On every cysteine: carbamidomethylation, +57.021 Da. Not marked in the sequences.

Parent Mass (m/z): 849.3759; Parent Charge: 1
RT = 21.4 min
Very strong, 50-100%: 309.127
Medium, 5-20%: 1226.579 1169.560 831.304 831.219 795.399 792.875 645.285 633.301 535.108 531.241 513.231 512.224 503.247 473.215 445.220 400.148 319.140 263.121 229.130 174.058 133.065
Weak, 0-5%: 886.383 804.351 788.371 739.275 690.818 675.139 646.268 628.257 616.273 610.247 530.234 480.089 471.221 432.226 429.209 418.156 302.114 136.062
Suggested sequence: SESGGLNW (confidence 90%); NESSLNW (confidence 10%)
Different peptides fit this precursor.
PTMs: none
Monoisotopic mass: 848.3664 Da
Mass error: +2.6 ppm
Bonds covered: 4 of 7
Measured neutral mass: 848.369 Da
Assigned peaks, taking the likeliest candidate:
- 319.140: y2
- 400.148: b5-H2O
- 418.156: b5
- 432.226: y3
- 503.247: a6
- 513.231: b6-H2O
- 531.241: b6
- 616.273: y6-NH3
- 628.257: b7-NH3
- 633.301: y6
- 645.285: b7

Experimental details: Species: Homo sapiens. Experimental condition: strain: A375; material: melanoma cells; genotype: wild type; extract: MHC class I immunopeptides (mild acid elution); method: Orbitrap Astral, data dependent acquisition. There was no protease digestion in this experiment. The spectra were recorded with HCD fragmentation.